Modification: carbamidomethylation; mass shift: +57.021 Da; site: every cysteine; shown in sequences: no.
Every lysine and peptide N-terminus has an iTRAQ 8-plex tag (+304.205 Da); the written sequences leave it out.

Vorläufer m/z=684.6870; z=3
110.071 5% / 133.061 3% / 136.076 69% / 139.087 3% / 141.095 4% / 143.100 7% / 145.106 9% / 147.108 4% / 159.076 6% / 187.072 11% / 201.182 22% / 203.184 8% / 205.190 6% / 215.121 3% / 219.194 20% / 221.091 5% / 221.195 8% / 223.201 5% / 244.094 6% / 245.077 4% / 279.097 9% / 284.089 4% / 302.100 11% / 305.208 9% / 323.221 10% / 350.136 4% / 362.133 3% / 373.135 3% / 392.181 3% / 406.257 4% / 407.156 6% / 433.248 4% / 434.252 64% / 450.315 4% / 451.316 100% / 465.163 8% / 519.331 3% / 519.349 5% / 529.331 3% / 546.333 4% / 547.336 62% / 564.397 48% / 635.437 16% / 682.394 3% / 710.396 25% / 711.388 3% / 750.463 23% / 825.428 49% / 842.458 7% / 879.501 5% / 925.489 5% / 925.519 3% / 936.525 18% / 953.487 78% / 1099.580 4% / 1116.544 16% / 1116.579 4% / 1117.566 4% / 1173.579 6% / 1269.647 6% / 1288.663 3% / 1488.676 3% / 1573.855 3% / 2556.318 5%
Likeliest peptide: EIYDQYGEDALK (confidence 0.95)
Mass error: -13.7 ppm
Order not fixed by the main ion series: none
Fragment assignments: y1 (451.32), y2 (564.40), y3 (635.44), y4 (750.46), y5 (879.50), y6 (936.53), y7 (1099.58), b1 (434.25), b2 (547.34), b3 (710.40), b4 (825.43), b5 (953.49), b6 (1116.54), b7 (1173.58), b10 (1488.68), b2-H2O (529.33), a1 (406.26), a2 (519.35), a3 (682.39), a5 (925.49), internal GE-CO (159.08), internal GE (187.07), internal YG (221.09), internal ED (245.08), internal YD (279.10), internal GEDA (373.14), internal IYD (392.18), internal YDQ (407.16), immonium Y (136.08)

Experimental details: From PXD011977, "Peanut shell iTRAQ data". The sample originates from Arachis hypogaea. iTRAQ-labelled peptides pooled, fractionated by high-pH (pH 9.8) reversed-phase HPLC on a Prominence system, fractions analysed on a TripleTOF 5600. Sample conditions: run type: fraction series; material: shell; extract: high-pH reversed-phase peptide fraction; itraq channels: mixed treatment conditions. Digestion was done with trypsin. For these measurements the instrument was TripleTOF 5600.